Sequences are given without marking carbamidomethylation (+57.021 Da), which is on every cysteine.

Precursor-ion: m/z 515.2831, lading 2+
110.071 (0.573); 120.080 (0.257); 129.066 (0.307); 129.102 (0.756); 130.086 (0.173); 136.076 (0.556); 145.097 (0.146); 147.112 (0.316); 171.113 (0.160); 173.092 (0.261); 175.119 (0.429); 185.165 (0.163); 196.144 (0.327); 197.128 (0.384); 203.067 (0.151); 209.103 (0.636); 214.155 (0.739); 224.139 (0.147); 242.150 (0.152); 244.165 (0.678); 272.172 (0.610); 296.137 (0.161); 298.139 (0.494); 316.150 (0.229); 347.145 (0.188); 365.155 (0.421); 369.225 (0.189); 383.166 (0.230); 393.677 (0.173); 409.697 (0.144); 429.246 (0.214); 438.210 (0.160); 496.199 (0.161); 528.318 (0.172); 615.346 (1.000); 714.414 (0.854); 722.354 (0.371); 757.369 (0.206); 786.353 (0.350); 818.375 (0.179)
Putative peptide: DSIVSVGQPK
Certainty: very high, 99%
Modifications: none | Calculated mass: 1028.5502 Da | Explained intensity: 36% | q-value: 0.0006 | Order not shown by the fragments: D1-S2, G7-Q8
Peak annotations: y1-H2O at 129.102, y1-NH3 at 130.086, y1 at 147.112, b2 at 203.067, y2 at 244.165, b3-H2O at 298.139, b3 at 316.150, y4 at 429.246, y5 at 528.318, y6 at 615.346, y7 at 714.414

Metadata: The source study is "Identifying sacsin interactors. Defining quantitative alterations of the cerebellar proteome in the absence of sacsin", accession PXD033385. The study covers Homo sapiens and Mus musculus. The sample: strain: C57BL/6; material: cerebellum; genotype: Sacs knockout; extract: whole tissue lysate (8 M urea); method: Orbitrap Exploris 480. Enzyme: trypsin. Fragmentation was done with HCD.